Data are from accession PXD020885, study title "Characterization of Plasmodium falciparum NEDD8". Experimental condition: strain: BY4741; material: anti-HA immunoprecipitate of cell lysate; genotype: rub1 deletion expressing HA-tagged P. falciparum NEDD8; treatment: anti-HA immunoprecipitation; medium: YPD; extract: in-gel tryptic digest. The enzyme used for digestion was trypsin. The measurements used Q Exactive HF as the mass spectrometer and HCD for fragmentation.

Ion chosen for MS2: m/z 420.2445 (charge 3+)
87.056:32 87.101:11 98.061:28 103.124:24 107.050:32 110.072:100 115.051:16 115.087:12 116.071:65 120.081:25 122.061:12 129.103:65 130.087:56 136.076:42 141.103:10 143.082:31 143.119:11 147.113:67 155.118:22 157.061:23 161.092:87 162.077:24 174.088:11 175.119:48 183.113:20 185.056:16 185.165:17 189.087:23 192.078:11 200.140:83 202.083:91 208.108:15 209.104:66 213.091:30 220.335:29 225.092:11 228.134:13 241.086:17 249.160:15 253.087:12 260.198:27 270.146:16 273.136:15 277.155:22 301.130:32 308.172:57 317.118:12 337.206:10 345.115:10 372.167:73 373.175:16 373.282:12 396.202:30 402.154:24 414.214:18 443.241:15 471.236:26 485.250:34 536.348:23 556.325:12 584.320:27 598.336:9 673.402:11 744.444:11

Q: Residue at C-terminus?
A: It is lysine (K).

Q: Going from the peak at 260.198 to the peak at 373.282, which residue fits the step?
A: Observed difference: 113.084. Matching residue: leucine or isoleucine (L/I). Residue mass: 113.084.

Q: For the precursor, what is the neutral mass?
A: 1257.712 Da, calculated as (m/z − 1.00728) × 3.

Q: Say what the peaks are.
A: 87.056 is immonium N; 110.072 is immonium H; 129.103 is y1-H2O; 130.087 is y1-NH3; 136.076 is immonium Y; 147.113 is y1; 161.092 is a2; 189.087 is b2; 260.198 is y2; 308.172 is int VAH; 337.206 is y5^2+; 372.167 is int AHY; 373.282 is y3; 414.214 is int HYL; 471.236 is int VAHY; 485.250 is int AHYL; 536.348 is y4; 673.402 is y5; 744.444 is y6

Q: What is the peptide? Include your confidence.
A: TSNIVAHYLIK (prob. 99%)

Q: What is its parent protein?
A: L-2-aminoadipate reductase (LYS2, P07702), residues 278 to 288.

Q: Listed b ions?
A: b2.

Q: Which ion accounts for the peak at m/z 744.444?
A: Peak at m/z 744.444, assigned y6: the last 6 residues (AHYLIK), charge 1+.